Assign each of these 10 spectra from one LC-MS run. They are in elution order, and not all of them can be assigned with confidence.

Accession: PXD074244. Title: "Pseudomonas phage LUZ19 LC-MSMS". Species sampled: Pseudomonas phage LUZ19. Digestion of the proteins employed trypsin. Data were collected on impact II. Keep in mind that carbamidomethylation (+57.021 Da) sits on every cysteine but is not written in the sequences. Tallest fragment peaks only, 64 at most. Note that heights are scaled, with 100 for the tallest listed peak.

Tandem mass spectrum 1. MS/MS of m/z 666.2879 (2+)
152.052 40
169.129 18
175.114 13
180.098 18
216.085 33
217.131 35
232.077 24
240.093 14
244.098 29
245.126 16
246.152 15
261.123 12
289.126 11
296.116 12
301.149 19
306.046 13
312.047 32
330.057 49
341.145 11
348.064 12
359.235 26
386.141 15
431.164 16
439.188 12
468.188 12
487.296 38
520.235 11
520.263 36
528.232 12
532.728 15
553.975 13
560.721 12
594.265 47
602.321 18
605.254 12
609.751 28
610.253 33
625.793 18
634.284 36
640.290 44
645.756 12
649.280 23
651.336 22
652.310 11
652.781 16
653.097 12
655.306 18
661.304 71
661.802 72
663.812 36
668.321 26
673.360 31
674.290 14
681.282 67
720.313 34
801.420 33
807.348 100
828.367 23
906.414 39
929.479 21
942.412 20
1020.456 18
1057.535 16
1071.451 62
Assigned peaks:
m/z 1071.45: y10
m/z 594.27: y6
m/z 720.31: b6-H2O
m/z 610.25: y11²⁺ 13C
m/z 609.75: y11²⁺
m/z 828.37: y8
m/z 942.41: y9
m/z 261.12: b2
m/z 289.13: y6-NH3²⁺
Top hit: LM[+15.9949]ENYAGSMSGR
Est. probability: 90%
Other candidates: n/a
Modified residues: oxidation on M2
Matched intensity: 16%
Source protein: Internal virion protein (gp37, A9J7C5)
Protein's organism: Pseudomonas phage

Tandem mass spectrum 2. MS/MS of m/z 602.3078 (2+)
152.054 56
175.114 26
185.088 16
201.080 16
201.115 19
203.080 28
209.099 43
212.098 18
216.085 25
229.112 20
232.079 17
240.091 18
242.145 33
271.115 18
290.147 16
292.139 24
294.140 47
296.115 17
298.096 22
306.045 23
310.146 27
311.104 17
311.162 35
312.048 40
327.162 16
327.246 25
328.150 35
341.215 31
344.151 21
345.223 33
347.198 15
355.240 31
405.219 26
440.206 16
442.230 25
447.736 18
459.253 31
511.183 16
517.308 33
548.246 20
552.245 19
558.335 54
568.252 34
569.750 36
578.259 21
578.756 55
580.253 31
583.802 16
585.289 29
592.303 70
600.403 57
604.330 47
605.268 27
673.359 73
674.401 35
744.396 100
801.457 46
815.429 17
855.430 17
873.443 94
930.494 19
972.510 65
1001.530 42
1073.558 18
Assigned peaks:
m/z 801.46: y8
m/z 1001.53: y10
m/z 517.31: y5
m/z 203.08: b2
m/z 175.11: y1
m/z 930.49: y9
m/z 347.20: y3
Top hit: AMAEQGVGLTAR
Est. probability: 90%
Other candidates: n/a
Modified residues: none
Matched intensity: 10%
Source protein: Internal virion protein (gp37, A9J7C5)
Protein's organism: Pseudomonas phage
Probable second peptide in the scan: QTVEADVNGLR [z=2] - y3 345.22, y5 558.34, y6 673.36, y7 744.40, y9 972.51, y10 1073.56

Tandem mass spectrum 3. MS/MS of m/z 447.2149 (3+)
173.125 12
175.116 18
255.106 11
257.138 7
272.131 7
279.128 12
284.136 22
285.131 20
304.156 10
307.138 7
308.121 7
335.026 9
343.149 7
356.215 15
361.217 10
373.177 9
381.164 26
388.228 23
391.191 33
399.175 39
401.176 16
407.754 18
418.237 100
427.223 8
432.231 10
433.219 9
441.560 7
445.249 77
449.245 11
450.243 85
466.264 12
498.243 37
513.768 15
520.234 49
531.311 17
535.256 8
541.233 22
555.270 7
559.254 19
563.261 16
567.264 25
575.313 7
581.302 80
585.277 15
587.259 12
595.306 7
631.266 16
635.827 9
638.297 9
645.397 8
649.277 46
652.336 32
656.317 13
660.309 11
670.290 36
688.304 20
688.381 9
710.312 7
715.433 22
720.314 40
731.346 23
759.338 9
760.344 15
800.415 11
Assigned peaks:
m/z 418.24: y4
m/z 581.30: y5
m/z 670.29: b5-H2O
m/z 652.34: y6
m/z 731.35: a6
m/z 285.13: b4-H2O²⁺
m/z 688.30: b5
m/z 175.12: y1
m/z 401.18: b3
m/z 587.26: b4
m/z 255.11: b2-NH3
m/z 660.31: a5
m/z 361.22: y3
m/z 759.34: b6
m/z 373.18: a3
m/z 272.13: b2
m/z 308.12: internal-YGS
Top hit: DREWTAYGSVR
Est. probability: 99%
Other candidates: n/a
Modified residues: none
Matched intensity: 32%
Source protein: Internal virion protein (gp37, A9J7C5)
Protein's organism: Pseudomonas phage

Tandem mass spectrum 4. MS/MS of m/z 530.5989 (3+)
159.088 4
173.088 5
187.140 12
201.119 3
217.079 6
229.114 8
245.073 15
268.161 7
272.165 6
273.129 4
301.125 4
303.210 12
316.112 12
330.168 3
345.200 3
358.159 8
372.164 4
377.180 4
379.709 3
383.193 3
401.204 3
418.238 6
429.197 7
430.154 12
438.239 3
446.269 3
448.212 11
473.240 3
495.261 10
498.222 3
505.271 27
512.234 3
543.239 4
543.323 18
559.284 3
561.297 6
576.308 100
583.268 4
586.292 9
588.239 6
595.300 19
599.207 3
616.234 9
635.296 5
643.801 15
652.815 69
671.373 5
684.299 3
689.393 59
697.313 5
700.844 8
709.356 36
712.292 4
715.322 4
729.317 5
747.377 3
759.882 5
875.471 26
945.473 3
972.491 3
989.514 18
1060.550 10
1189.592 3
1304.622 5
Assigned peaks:
m/z 576.31: y5
m/z 652.82: y11²⁺
m/z 689.39: y6
m/z 709.36: y12²⁺
m/z 505.27: y4
m/z 875.47: y7
m/z 595.30: y10²⁺
m/z 989.51: y8
m/z 303.21: y2
m/z 430.15: internal-DEAN
m/z 316.11: internal-DEA
m/z 1060.55: y9
m/z 495.26: y8²⁺
m/z 586.29: y10-H2O²⁺
m/z 358.16: internal-IDE
m/z 700.84: y12-NH3²⁺
m/z 429.20: internal-IDEA
m/z 268.16: b3-H2O
m/z 418.24: y3
m/z 759.88: y13²⁺
m/z 697.31: b7-H2O
m/z 1304.62: y11
m/z 583.27: b6-H2O
m/z 372.16: internal-ANW
m/z 715.32: b7
m/z 559.28: y5-NH3
m/z 1189.59: y10
m/z 330.17: internal-TID
m/z 401.20: b4
m/z 473.24: y12³⁺
m/z 383.19: b4-H2O
m/z 972.49: y8-NH3
m/z 438.24: y7²⁺
m/z 345.20: y6²⁺
m/z 512.23: b5-H2O
Top hit: ATIDEANWLASDRK
Est. probability: 99%
Other candidates: n/a
Modified residues: none
Matched intensity: 74%
Source protein: Internal virion protein (gp36, A9J7C3)
Protein's organism: Pseudomonas phage

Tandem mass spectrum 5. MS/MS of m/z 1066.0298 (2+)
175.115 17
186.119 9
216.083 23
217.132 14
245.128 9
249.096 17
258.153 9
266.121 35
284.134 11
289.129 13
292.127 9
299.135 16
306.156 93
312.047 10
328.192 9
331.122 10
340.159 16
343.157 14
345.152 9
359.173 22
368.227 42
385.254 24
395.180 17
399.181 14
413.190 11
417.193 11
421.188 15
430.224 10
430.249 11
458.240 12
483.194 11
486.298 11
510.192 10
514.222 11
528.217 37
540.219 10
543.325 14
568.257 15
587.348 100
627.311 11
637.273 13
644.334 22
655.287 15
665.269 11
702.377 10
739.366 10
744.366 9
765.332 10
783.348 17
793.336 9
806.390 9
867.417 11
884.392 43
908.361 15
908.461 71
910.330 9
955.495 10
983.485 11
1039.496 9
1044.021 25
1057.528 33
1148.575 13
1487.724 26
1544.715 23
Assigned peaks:
m/z 587.35: y5
m/z 908.46: y15²⁺
m/z 368.23: y3-NH3
m/z 1057.53: parent-NH3²⁺
m/z 1487.72: y12
m/z 385.25: y3
m/z 1544.72: b13
m/z 644.33: b6
m/z 340.16: internal-PNQ
m/z 399.18: b4-H2O
m/z 1148.58: y9
m/z 486.30: y4
m/z 417.19: b4
m/z 983.49: b9
m/z 627.31: b6-NH3
m/z 702.38: y6
m/z 955.50: a9
m/z 744.37: y12²⁺
Top hit: ISDTARPNQPWYDTTPLR
Est. probability: 90%
Other candidates: n/a
Modified residues: none
Matched intensity: 38%
Source protein: Tail tubular protein B (gp34, A9J7C0)
Protein's organism: Pseudomonas phage

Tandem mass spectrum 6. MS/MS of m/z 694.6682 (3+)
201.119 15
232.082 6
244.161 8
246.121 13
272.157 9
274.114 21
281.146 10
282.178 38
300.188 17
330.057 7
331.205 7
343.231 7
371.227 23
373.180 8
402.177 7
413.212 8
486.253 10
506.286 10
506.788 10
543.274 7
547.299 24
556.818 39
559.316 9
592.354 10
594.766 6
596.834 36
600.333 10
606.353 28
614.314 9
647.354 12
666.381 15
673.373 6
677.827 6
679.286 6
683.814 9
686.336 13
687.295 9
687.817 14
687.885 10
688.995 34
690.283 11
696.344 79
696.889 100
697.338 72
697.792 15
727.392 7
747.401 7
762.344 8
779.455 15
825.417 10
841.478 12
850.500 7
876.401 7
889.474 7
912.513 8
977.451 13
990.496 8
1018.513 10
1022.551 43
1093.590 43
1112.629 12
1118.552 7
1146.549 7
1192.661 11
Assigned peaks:
m/z 689.00: parent-NH3³⁺
m/z 977.45: y17²⁺
m/z 825.42: y7
m/z 559.32: y5
m/z 413.21: y7²⁺
m/z 762.34: b13²⁺
m/z 876.40: b15²⁺
m/z 331.21: y3
Top hit: KGTAMEYAELYHEIDGVR
Est. probability: 60%
Other candidates: anything else, probability 40%

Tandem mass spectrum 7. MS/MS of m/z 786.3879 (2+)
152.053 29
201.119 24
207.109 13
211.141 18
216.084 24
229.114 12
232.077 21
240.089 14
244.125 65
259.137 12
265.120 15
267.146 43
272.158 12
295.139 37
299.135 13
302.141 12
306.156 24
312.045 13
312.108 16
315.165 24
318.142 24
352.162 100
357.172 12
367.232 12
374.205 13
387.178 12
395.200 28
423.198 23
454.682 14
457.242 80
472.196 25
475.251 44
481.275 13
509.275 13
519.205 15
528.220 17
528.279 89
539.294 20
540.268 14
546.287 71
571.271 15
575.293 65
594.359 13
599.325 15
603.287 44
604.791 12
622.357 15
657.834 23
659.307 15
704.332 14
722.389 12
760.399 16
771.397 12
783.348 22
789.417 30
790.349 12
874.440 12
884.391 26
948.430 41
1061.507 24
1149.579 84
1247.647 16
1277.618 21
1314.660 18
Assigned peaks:
m/z 352.16: b3
m/z 528.28: y5-H2O
m/z 1149.58: y10
m/z 546.29: y5
m/z 575.29: y10²⁺
m/z 475.25: internal-YTLP
m/z 267.15: a2
m/z 295.14: b2
m/z 423.20: b4
m/z 1277.62: y12
m/z 760.40: y7
m/z 704.33: y13-NH3²⁺
Top hit: FFGAPEYTLPNSTK
Est. probability: 90%
Other candidates: n/a
Modified residues: none
Matched intensity: 37%
Source protein: Tail tubular protein B (gp34, A9J7C0)
Protein's organism: Pseudomonas phage

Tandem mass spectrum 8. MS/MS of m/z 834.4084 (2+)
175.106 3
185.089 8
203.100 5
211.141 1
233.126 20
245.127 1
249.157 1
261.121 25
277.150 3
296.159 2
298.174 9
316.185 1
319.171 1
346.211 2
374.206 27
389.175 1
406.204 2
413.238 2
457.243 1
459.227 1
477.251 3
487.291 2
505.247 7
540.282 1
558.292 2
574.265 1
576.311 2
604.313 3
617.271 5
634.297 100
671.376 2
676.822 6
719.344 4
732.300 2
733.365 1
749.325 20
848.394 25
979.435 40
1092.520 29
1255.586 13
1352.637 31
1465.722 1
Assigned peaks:
m/z 634.30: y6
m/z 979.44: y9
m/z 1352.64: y12
m/z 1092.52: y10
m/z 374.21: internal-LPY
m/z 848.39: y8
m/z 749.33: y7
m/z 1255.59: y11
m/z 298.17: b3-H2O
m/z 185.09: b2-H2O
m/z 505.25: internal-PYLM
m/z 676.82: y12²⁺
m/z 617.27: y6-NH3
m/z 203.10: b2
m/z 719.34: internal-PYLMVD
m/z 604.31: internal-PYLMV
m/z 175.11: a2
m/z 558.29: b5-H2O
m/z 576.31: b5
m/z 406.20: y4
m/z 487.29: internal-LPYL
m/z 413.24: b4
m/z 732.30: y7-NH3
m/z 671.38: b6-H2O
m/z 245.13: y2-NH3
m/z 389.18: y4-NH3
m/z 733.37: y13²⁺
m/z 459.23: internal-LMVD
m/z 319.17: y3
m/z 1465.72: y13
m/z 316.19: b3
Top hit: TTLPYLMVDPMSGSR
Est. probability: 99%
Other candidates: n/a
Modified residues: none
Matched intensity: 85%
Source protein: Head-tail connector protein (gp30, A9J7B4)
Protein's organism: Pseudomonas phage

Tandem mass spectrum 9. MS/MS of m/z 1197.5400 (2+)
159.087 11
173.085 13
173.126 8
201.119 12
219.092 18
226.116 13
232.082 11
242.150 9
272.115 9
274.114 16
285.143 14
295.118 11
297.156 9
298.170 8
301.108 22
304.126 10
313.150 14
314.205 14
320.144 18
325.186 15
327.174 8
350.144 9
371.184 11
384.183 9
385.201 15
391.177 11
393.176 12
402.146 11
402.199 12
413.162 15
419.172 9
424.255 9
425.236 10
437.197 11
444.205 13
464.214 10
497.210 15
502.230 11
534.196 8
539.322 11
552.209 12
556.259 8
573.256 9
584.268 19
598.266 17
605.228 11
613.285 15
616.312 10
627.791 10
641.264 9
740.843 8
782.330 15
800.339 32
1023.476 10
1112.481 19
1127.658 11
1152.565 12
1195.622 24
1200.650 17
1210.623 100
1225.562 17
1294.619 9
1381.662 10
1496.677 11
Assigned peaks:
m/z 800.34: b7
m/z 1112.48: b10
m/z 584.27: b5
m/z 320.14: y3
m/z 1225.56: b11
m/z 613.29: b11²⁺
m/z 497.21: internal-PHFD
m/z 782.33: b7-H2O
m/z 313.15: internal-PSQ
m/z 444.21: y5-H2O
m/z 393.18: internal-YSAA
m/z 552.21: internal-DWYS
m/z 391.18: y4
m/z 1496.68: b14
m/z 437.20: b4
m/z 1381.66: b13
Top hit: MAPHFDTPSQIGVDWYSAATAE
Est. probability: 90%
Other candidates: n/a
Modified residues: none
Matched intensity: 28%
Source protein: Internal virion protein (gp36, A9J7C3)
Protein's organism: Pseudomonas phage

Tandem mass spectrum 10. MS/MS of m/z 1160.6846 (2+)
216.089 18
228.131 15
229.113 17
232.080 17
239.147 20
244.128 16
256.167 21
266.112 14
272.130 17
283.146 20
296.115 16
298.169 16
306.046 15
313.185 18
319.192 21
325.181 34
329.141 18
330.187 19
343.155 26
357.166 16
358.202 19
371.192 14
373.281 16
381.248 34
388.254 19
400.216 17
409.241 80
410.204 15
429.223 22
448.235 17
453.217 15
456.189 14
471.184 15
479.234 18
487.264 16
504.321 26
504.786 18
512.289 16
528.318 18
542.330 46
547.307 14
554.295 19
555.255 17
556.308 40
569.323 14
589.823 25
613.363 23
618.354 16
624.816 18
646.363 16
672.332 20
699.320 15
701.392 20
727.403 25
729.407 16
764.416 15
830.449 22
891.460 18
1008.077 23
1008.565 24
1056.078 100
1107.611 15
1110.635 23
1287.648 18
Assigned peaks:
m/z 409.24: b4
m/z 542.33: y5
m/z 556.31: b5
m/z 381.25: a4
m/z 613.36: y6
m/z 528.32: a5
Top hit: [-17.0265]-QIALFLPSKTLITAQVAPVQAK
Est. probability: 60%
Other candidates: anything else, probability 40%